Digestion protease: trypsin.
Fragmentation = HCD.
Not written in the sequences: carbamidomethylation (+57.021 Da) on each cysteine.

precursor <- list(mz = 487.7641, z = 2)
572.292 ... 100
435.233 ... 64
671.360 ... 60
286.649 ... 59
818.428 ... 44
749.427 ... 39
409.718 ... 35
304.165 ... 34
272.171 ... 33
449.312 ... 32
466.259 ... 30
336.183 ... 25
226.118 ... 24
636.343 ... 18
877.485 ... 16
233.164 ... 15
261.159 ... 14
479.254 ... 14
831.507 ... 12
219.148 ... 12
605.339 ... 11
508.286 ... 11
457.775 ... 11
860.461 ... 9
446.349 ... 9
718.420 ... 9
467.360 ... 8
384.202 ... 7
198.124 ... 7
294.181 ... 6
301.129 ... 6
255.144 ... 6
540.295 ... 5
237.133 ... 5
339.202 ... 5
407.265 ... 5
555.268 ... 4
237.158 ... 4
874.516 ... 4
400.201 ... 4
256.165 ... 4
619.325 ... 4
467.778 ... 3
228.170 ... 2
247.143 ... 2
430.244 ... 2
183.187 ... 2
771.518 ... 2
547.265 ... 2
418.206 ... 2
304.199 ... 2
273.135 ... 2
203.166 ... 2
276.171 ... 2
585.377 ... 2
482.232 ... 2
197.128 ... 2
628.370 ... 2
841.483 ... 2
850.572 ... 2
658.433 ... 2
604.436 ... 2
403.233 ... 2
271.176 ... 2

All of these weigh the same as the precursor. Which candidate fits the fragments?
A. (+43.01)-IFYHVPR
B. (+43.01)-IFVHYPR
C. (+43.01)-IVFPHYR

Select B ((+43.01)-IFVHYPR).

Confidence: firm, 99%
Ions assigned: internal FV-CO 219.15, internal VH 237.13, internal FV 247.14, y2-NH3 255.14, y2 272.17, internal HY-CO 273.14, a2 276.17, y4++ 286.65, internal HY 301.13, b2 304.17, y5++ 336.18, internal FVH 384.20, b3 403.23, y6++ 409.72, y3-NH3 418.21, y3 435.23, precursor-NH3++ 479.25, b4 540.30, internal FVHY 547.27, y4-NH3 555.27, y4 572.29, y5 671.36, y6 818.43